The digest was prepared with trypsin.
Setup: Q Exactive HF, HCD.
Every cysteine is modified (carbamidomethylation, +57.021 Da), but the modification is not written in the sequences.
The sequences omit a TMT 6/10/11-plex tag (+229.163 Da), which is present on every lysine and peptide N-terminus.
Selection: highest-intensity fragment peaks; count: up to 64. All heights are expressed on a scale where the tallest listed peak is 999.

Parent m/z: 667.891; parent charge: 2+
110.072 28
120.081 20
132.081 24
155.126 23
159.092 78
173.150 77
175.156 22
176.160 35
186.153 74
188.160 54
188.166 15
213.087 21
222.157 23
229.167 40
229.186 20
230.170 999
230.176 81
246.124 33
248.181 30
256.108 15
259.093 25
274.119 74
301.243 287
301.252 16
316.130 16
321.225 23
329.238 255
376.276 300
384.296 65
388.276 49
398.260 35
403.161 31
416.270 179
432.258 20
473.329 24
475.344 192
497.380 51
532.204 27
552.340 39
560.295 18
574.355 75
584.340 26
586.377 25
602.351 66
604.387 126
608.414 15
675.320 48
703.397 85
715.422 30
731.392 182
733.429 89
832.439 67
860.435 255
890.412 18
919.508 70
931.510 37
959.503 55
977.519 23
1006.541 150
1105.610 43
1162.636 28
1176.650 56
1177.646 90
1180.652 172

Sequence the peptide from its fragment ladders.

Given a precursor m/z of 667.891 and a charge of 2+, the neutral mass equals 1333.767 Da.

y-ion ladder, read starting at the C-terminus, from H2O plus a proton (19.018):
y1 376.276: +357.258 = K(+229.16)
y2 475.344: +99.068 = V
y3 604.387: +129.043 = E
y4 733.429: +129.042 = E
y5 919.508: +186.079 = W
y6 1006.541: +87.033 = S
Step from the last y ion to MH+: 328.23 = V with the terminal +229.16

With a proton (1.007) as the starting point, the b ladder from the N-terminus reads:
b1 329.238: +328.231 = V with the terminal +229.16
b2 416.270: +87.032 = S
b3 602.351: +186.081 = W
b4 731.392: +129.041 = E
b5 860.435: +129.043 = E
b6 959.503: +99.068 = V
From the last b ion to the whole peptide (MH+ - H2O): 357.26 = K(+229.16)

Result: VSWEEVK, 1333.765 Da (calculated).

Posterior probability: 99%
Fragment matches:
- y1+, 376.276
- y2+, 475.344
- y3+, 604.387
- y4+, 733.429
- y5+, 919.508
- y6+, 1006.541
- b1+, 329.238
- b2+, 416.270
- b3+, 602.351
- b4+, 731.392
- b5+, 860.435
- b6+, 959.503
- y3-H2O+, 586.377
- y4-H2O+, 715.422
- b2-H2O+, 398.260
- b3-H2O+, 584.340
- a1+, 301.243
- a2+, 388.276
- a3+, 574.355
- a4+, 703.397
- a5+, 832.439
- a6+, 931.510
- SW-CO internal, 246.124
- SW-H2O internal, 256.108
- EE internal, 259.093
- SW internal, 274.119
- WE internal, 316.130
- SWE internal, 403.161
- SWEE internal, 532.204
- imm(W), 159.092
- cleaved tag, 230.170